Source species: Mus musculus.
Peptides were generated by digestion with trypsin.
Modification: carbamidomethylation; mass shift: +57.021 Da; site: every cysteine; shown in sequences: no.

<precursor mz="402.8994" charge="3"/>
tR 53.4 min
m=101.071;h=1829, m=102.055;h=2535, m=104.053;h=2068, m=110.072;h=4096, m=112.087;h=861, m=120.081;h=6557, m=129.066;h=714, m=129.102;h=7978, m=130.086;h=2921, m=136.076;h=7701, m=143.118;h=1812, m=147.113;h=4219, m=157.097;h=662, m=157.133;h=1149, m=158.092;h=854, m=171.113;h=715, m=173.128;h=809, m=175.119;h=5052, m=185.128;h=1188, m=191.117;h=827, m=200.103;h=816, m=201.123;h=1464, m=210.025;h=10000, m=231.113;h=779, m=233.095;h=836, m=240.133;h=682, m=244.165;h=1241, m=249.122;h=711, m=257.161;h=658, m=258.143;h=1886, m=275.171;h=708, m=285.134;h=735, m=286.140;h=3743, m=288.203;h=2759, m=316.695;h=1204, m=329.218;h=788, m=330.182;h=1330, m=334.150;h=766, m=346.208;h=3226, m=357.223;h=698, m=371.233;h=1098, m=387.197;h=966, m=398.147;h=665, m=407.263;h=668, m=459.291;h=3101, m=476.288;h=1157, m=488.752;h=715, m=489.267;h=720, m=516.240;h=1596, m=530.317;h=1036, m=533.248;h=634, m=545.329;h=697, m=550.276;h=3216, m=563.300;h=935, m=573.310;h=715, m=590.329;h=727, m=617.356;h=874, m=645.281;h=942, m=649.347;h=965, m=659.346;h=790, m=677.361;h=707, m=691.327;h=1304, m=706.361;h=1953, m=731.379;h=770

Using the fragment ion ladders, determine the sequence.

The neutral mass is 1205.676 Da for the 3+ precursor at m/z 402.8994.

y ladder from the C-terminus, baseline water + proton = 19.018:
y1 147.113: +128.095 = K
y2 275.171: +128.058 = Q
y3 346.208: +71.037 = A
y4 459.291: +113.083 = L/I
y6 617.356: +158.065 = maybe A + S, or G + T; order not shown
Intact peptide (MH+) less the final y ion: 589.33 = a gap that this step does not resolve

Reading the b ions from the N-terminus, with a proton (1.007) as the start:
b? 329.218: +328.211 = a gap that this step does not resolve
b? 476.288: +147.070 = F
b? 590.329: +114.041 = N
b? 677.361: +87.032 = S

Joining the ladders at b 677.361 and y 459.291: 71.04 = A

Partial sequence: <328.211>FNSALAQK. Each L may be isoleucine.

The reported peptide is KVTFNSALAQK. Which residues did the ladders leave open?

- KVT: calculated 328.211, observed 328.211
The peptide's calculated mass is 1205.677 Da.

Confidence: 99%
Fragment assignments: y1-18 129.102, F immonium 120.081, y1 147.113, y3 346.208, y4 459.291, y1-17 130.086, y2-17 258.143, Q immonium 101.071, b6-18^2+ 330.182, b4 476.288, y6 617.356, b6-18 659.346, b3 329.218, b5 590.329, y2 275.171, b6 677.361, y2-18 257.161